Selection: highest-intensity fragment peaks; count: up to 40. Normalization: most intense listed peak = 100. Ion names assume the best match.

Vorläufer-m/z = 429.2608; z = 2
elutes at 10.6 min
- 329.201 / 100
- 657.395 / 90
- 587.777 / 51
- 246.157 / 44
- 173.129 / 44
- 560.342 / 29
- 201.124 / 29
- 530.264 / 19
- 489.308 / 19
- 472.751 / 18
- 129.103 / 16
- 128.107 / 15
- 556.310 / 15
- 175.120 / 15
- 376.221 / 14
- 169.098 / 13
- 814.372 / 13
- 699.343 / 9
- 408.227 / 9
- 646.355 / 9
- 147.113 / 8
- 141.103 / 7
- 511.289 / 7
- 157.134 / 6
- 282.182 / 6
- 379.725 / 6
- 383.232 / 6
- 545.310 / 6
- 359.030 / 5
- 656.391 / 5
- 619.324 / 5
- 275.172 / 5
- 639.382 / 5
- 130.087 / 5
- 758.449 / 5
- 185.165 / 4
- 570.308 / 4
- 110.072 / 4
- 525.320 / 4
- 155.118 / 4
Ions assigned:
147.113  y1
275.172  y2
376.221  y3
489.308  y4
560.342  y5
657.395  y6
329.201  y6++
758.449  y7
379.725  y7++
201.124  b2
129.103  y1-H2O
130.087  y1-NH3
639.382  y6-H2O
173.129  a2
141.103  int(PA-CO)
169.098  int(PA)
282.182  int(PAL)
383.232  int(TPAL)
511.289  int(PALTQ)
ID: VTPALTQK - 99%
Mods: none | Formula: C38H68N10O12 | Calculated monoisotopic mass: 856.5018 Da | Error: +6.1 ppm | Bond coverage: 7 of 7 | Taxon: Nitratidesulfovibrio vulgaris

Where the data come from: Species in the dataset: Nitratidesulfovibrio vulgaris str. Hildenborough and Methanococcus maripaludis S2. The digesting enzyme was trypsin. Note that the data were acquired on Orbitrap Exploris 480 with HCD fragmentation.